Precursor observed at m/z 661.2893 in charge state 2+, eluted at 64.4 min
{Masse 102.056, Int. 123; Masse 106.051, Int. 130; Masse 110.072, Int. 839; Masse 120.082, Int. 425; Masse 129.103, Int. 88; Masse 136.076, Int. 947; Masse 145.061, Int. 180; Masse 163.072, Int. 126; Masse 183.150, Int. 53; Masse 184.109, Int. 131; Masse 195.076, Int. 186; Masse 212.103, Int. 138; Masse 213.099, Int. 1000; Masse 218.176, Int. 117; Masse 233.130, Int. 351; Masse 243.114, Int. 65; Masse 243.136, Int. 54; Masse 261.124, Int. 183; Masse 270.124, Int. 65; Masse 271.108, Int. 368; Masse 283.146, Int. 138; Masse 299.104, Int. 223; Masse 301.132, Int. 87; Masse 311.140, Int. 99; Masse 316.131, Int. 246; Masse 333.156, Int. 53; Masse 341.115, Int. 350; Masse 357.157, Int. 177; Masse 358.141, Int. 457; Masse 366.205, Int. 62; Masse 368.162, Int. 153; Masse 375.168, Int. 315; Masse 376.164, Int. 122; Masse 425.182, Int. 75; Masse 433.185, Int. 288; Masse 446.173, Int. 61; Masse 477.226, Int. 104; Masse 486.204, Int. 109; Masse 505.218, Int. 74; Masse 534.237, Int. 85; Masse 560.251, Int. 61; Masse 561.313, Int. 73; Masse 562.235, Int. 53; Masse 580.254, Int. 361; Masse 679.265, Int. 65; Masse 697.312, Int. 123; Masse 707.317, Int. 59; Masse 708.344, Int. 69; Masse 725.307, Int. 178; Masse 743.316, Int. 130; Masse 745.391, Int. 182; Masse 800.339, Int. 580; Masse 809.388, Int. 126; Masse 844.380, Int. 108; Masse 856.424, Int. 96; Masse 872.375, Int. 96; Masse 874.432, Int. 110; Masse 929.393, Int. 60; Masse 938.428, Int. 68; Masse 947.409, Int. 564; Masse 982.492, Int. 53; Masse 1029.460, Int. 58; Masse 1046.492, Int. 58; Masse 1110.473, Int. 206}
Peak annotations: y2+ at 213.099 | y3+ at 376.164 | y4+ at 433.185 | y5+ at 580.254 | y6+ at 743.316 | y7+ at 800.339 | y8+ at 947.409 | y9+ at 1110.473 | b2+ at 212.103 | b3+ at 375.168 | b2-NH3+ at 195.076 | b3-H2O+ at 357.157 | b3-NH3+ at 358.141 | b5-NH3+ at 562.235 | b8-NH3+ at 929.393 | a2+ at 184.109 | internal PY-CO at 233.130 | internal PY at 261.124 | internal YF-CO at 283.146 | internal YH at 301.132 | internal YF at 311.140 | internal YFG at 368.162 | internal GYFG at 425.182 | internal FGYH at 505.218 | immonium H at 110.072 | immonium F at 120.082 | immonium Y at 136.076
Match: NPYFGYFGYHG (prob. 99%)
Modified residues: none | Formula: C66H76N14O16 | Mass error: +5.8 ppm | Matched intensity: 66% | Cleavages seen: 8 of 10 | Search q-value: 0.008 | Protein: Enamelin (ENAM, Q9NRM1) | Protein positions: 197-207 | Order taken from the database: N1-P2, H10-G11

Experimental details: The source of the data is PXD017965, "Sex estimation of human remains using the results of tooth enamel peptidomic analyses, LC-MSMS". Sample species: Homo sapiens. Sample details: material: tooth enamel (archaeological remains). Protease treatment was omitted before the peptides were measured. MS used: Q Exactive.